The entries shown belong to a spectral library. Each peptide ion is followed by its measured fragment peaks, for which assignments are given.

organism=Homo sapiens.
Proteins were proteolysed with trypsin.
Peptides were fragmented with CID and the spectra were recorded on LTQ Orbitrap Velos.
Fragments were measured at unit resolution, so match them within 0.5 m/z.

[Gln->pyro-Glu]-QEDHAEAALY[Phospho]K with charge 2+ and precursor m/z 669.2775
{305.11, 26}  {390.18, 21}(y2)  {465.27, 20}(a4)  {503.25, 16}(y3)  {564.11, 18}(b5)  {566.41, 11}  {571.59, 14}  {574.33, 23}(y4)
{582.86, 14}  {591.53, 11}  {592.95, 13}  {596.11, 11}  {607.36, 12}  {608.39, 29}  {610.37, 16}  {614.99, 21}
{615.97, 14}  {618.54, 16}  {620.42, 25}  {621.27, 17}  {623.61, 13}  {624.39, 33}  {625.33, 35}  {626.37, 12}
{629.15, 14}  {630.73, 14}  {632.43, 33}  {633.38, 100}  {634.19, 50}  {635.34, 11}  {638.64, 19}  {639.69, 39}
{640.65, 17}  {641.88, 70}  {642.72, 53}  {645.43, 21}(y5)  {693.40, 24}(b6)  {764.48, 15}(b7)  {835.41, 14}(b8)  {845.51, 12}(y7)
P(correct): 98%

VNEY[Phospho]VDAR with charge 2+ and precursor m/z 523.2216
{214.19, 19}(b2)  {246.15, 64}(y2)  {361.19, 19}(y3)  {407.96, 21}  {429.25, 13}  {437.30, 21}  {438.23, 13}  {447.55, 15}
{456.01, 21}  {460.31, 51}(y4)  {461.24, 20}(y4+i)  {462.30, 18}  {465.19, 19}  {470.36, 16}  {473.82, 60}(y7²⁺)  {477.26, 15}
{478.28, 36}  {479.28, 14}  {482.31, 15}  {483.63, 20}  {484.44, 13}  {486.16, 62}  {487.27, 100}  {488.12, 72}
{489.21, 20}  {492.13, 26}  {493.45, 16}  {494.20, 16}  {495.44, 41}  {496.29, 94}  {497.19, 27}  {569.08, 21}
{586.23, 15}(b4)  {613.45, 18}  {703.35, 49}(y5)  {704.32, 18}(y5+i)  {800.31, 27}(b6)  {832.37, 47}(y6)  {833.38, 17}(y6+i)  {957.39, 15}
P(correct): 99%